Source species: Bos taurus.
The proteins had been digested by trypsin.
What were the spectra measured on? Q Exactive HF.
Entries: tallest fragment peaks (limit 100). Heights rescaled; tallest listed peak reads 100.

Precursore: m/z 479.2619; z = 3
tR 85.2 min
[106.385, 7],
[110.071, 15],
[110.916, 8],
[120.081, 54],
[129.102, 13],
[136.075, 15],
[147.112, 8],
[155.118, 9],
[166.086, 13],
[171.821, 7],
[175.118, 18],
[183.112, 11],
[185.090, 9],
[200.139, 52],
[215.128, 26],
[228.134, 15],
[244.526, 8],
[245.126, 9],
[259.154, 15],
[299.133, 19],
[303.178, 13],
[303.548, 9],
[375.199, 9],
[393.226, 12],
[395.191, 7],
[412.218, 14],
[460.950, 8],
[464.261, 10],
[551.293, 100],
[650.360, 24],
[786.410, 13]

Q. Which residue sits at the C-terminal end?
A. That is arginine (R).

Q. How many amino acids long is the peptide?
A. Number of residues: 13.

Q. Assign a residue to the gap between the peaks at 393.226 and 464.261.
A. The interval measures 71.035 and matches alanine (A), residue mass 71.037.

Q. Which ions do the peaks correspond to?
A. y(1) +R (175.118), y(3) +AF (393.226), y(4) +A (464.261), y(5) +S (551.293), y(6) +V (650.360), b(2) +NI (228.134), b(3) +F (375.199), b(7) (786.410), a(2) (200.139), PS internal (185.090), FP internal (245.126), PSN internal (299.133), PSNL internal (412.218), imm(F) (120.081)

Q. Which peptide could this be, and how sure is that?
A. NIFPSNLVSAAFR
Assignment confidence: 0.99
Next best: none close

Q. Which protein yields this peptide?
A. Neutral amino acid transporter B(0) (SLC1A5, Q95JC7), residues 189 to 201.

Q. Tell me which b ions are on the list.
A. b2, b3 and b7.